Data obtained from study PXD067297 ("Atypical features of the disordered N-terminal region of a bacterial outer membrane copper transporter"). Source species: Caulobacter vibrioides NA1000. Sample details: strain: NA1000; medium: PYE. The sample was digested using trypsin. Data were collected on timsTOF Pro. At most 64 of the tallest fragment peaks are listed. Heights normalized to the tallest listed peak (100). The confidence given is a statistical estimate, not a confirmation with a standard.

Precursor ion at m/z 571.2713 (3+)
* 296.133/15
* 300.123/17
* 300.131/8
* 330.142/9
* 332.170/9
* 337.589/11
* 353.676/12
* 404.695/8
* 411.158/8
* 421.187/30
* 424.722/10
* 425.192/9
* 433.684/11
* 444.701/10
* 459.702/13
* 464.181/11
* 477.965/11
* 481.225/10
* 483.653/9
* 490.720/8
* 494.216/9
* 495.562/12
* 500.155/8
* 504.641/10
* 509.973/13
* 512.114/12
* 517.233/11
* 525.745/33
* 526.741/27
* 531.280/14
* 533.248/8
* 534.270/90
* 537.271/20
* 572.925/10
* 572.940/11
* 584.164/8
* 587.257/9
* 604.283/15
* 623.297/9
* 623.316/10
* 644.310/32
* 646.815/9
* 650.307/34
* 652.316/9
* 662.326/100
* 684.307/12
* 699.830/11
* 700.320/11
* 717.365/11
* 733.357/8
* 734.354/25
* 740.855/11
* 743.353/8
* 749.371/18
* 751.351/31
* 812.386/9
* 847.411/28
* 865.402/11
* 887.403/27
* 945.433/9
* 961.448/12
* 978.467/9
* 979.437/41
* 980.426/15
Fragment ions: y_3 +MDR 421.187, y_4 +L 534.270, y_5 +Q 662.326, y_6 +A 733.357, y_7 +N 847.411, y_9 +GG 961.448, y_9++ 481.225, b_2 +TH(+57.02) 296.133, b_5 +PAW 650.307, b_6 +T 751.351, b_7++ +G 404.695, b_8 +G 865.402, b_9 +N 979.437, b_10++ +A 525.745, y_5-H2O 644.310, y_8-NH3 887.403, y_13-H2O++ 699.830, y_13-NH3++ 700.320, b_10-NH3++ 517.233, internal GGNA 300.131, internal TGGN 330.142
Ranked matches:
#1 TH(+57.02)PAWTGGNAQLMDR [65%]
#2 (+57.02)-THPAWTGGNAQLMDR [10%]
#3 another sequence or form [25%]